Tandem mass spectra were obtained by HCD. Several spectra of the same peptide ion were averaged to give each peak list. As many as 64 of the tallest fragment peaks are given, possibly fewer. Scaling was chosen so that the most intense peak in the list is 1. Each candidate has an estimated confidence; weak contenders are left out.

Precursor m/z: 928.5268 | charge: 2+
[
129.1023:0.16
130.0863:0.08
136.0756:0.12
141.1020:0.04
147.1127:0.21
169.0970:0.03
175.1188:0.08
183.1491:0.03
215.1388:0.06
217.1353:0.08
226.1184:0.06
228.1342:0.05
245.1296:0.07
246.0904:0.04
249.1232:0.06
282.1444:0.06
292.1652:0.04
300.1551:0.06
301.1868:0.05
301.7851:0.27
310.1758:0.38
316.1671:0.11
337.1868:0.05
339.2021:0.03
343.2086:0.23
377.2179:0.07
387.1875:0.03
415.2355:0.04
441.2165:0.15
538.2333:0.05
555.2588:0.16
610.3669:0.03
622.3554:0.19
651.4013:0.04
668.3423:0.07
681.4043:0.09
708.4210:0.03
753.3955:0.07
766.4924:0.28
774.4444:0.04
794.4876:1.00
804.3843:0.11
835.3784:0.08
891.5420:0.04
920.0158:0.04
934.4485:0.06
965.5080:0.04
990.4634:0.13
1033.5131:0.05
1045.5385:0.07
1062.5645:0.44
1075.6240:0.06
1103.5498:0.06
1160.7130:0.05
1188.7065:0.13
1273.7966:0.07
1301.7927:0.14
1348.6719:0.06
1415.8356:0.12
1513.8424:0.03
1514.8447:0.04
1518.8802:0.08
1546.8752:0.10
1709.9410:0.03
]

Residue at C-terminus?
Lysine (K)

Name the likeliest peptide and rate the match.
SVRPGIAIPPSLLNMYK
Assignment confidence: 99%

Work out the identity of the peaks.
129.1023,y1-H2O+
130.0863,y1-NH3+
136.0756,imm. Y
147.1127,y1+
169.0970,b2-H2O+
228.1342,LN internal
246.0904,NM internal
282.1444,PPS internal
292.1652,y2-H2O+
310.1758,y2+
339.2021,PGIA internal
343.2086,b3+
441.2165,y3+
538.2333,y4-NH3+
555.2588,y4+
610.3669,b6+
622.3554,PPSLLN internal
651.4013,b13++
668.3423,y5+
681.4043,b7+
708.4210,b14++
766.4924,a8+
794.4876,b8+
891.5420,b9+
920.0158,prec-NH3++
965.5080,y8+
1045.5385,y9-NH3+
1062.5645,y9+
1075.6240,b11+
1160.7130,a12+
1188.7065,b12+
1273.7966,a13+
1301.7927,b13+
1415.8356,b14+
1513.8424,y14+
1514.8447,y14+ M+1
1518.8802,a15+
1546.8752,b15+
1709.9410,b16+

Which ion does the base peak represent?
What appears at m/z 794.4876 is b8+, namely the first 8 residues (SVRPGIAI), charge 1+.

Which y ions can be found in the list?
y1, y2, y3, y4, y5, y8, y9 and y14.

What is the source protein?
Uracil-DNA glycosylase (ung, P12295), residues 78 to 94.